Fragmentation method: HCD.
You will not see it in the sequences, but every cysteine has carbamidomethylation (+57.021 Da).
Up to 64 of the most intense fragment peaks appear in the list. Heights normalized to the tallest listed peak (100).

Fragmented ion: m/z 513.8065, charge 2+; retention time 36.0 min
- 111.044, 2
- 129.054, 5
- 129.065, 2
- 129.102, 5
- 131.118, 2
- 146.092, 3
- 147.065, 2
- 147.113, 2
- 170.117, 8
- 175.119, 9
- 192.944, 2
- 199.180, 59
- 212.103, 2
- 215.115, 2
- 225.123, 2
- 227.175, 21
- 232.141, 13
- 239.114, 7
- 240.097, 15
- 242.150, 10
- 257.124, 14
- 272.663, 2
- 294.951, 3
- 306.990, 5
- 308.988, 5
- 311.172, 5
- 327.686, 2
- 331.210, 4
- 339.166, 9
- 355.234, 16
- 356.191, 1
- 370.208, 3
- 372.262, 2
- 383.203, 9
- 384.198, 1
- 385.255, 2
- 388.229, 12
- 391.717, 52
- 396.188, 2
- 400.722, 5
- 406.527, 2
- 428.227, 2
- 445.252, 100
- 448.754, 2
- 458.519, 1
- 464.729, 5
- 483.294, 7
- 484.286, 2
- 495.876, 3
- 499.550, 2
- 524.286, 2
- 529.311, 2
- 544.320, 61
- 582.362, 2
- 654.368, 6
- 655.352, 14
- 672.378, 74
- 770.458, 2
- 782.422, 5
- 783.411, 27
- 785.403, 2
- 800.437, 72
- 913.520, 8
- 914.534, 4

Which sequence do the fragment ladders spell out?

The precursor sits at m/z 513.8065 with charge 2+, so the neutral mass is 1025.598 Da.

y ladder from the C-terminus, baseline water + proton = 19.018:
y1 175.119: +156.101 = R
y2 232.141: +57.022 = G
y3 331.210: +99.069 = V
y4 388.229: +57.019 = G
y5 445.252: +57.023 = G
y6 544.320: +99.068 = V
y7 672.378: +128.058 = Q
y8 800.437: +128.059 = Q
y9 913.520: +113.083 = L/I
Intact peptide (MH+) less the final y ion: 113.09 = L/I

b ladder from the N-terminus, baseline proton = 1.007:
b2 227.175: +226.168 = possibly L/I + L/I
b3 355.234: +128.059 = Q
b4 483.294: +128.060 = Q
b5 582.362: +99.068 = V

The peptide matched here is LLQQVGGVGR; its mass is calculated as 1025.598 Da. The steps do not tell L from I, so the letters chosen there are not shown by the ladders.

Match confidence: 99%
Labelled peaks: 175.12 is y1, 199.18 is a2, 215.12 is y2-17, 227.18 is b2, 232.14 is y2, 242.15 is internal LQ, 257.12 is internal QQ, 272.66 is y6^2+, 331.21 is y3, 355.23 is b3, 356.19 is internal QQV, 370.21 is internal LQQ, 388.23 is y4, 400.72 is y8^2+, 428.23 is y5-17, 445.25 is y5, 448.75 is y9-17^2+, 483.29 is b4, 544.32 is y6, 582.36 is b5, 655.35 is y7-17, 672.38 is y7, 783.41 is y8-17, 800.44 is y8, 913.52 is y9